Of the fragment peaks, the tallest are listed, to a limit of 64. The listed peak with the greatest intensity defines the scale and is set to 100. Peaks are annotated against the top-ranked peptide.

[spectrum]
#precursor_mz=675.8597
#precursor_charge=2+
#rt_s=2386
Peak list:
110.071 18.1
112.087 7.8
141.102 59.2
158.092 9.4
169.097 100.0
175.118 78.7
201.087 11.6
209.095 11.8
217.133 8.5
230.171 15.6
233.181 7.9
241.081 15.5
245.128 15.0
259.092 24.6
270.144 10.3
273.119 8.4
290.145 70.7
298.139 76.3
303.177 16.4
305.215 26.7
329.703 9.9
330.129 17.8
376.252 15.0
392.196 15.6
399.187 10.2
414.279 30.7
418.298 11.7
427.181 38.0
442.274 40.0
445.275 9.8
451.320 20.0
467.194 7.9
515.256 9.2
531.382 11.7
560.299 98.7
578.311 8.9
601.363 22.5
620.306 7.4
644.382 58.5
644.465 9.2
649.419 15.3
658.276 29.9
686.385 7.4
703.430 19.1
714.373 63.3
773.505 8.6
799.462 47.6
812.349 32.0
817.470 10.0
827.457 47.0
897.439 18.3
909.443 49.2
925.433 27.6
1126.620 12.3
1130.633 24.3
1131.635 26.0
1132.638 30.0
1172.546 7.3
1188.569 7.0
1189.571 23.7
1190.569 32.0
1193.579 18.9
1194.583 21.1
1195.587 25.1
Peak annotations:
  175.12 y1
  290.15 y2
  909.44 y7
  442.27 b1
  158.09 y1-NH3
  273.12 y2-NH3
  414.28 a1
  110.07 imm H
  112.09 imm R-NH3
  305.22 intact tag
Interpretation: [TMTpro]-HPFFLDDR 95%
PTMs: a TMTpro tag on the N-terminus
Theoretical neutral mass: 1349.7053 Da
Error: -0.3 ppm
Bonds covered: 3 of 7
Order taken from the database: P2-D6

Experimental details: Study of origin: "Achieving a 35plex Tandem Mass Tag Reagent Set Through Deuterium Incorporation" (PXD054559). The sample material stems from Homo sapiens. Experimental condition: material: cells. Protein digestion was performed with trypsin. Fragmentation technique: HCD.